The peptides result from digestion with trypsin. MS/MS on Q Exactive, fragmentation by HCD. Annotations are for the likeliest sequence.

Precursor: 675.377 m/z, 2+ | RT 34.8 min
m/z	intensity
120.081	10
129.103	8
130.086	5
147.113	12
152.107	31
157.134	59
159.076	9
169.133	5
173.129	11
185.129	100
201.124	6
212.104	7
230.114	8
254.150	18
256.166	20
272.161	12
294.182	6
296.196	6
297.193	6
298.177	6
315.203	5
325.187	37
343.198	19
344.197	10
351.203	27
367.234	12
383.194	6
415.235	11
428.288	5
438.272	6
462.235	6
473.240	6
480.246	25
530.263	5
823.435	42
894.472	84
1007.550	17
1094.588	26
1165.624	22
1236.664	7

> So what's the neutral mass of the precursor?
The expression (m/z − 1.00728) × 2 evaluates to 1348.739 Da.

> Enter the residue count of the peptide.
Residues: 12.

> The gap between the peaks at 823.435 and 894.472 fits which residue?
gap=71.037; residue=alanine (A); residue mass=71.037

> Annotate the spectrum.
147.11,y(1) +K
294.18,y(2) +F
351.20,y(3) +G
480.25,y(4) +E
823.44,y(6) +FK(+68.03)
894.47,y(7) +A
1007.55,y(8) +I
1094.59,y(9) +S
1165.62,y(10) +A
1236.66,y(11) +A
185.13,b(2) +LA
256.17,b(3) +A
343.20,b(4) +S
129.10,y(1)-H2O
130.09,y(1)-NH3
462.24,y(4)-H2O
325.19,b(4)-H2O
438.27,b(5)-H2O
157.13,a(2)
315.20,a(4)
159.08,internal AS
173.13,internal SI-CO
201.12,internal SI
212.10,internal AAS-H2O
230.11,internal AAS
254.15,internal ASI-H2O
272.16,internal ASI
344.20,internal FK(+68.03)
383.19,internal K(+68.03)EG
415.24,internal AFK(+68.03)
473.24,internal FK(+68.03)E
530.26,internal FK(+68.03)EG
120.08,imm F

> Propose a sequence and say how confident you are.
LAASIAFK(+68.03)EGFK, 0.99

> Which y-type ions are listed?
y1, y2, y3, y4, y6, y7, y8, y9, y10 and y11.

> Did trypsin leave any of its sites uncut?
It has none.

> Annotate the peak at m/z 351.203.
The ion y(3) accounts for m/z 351.203: the last 3 residues (GFK), charge 1+.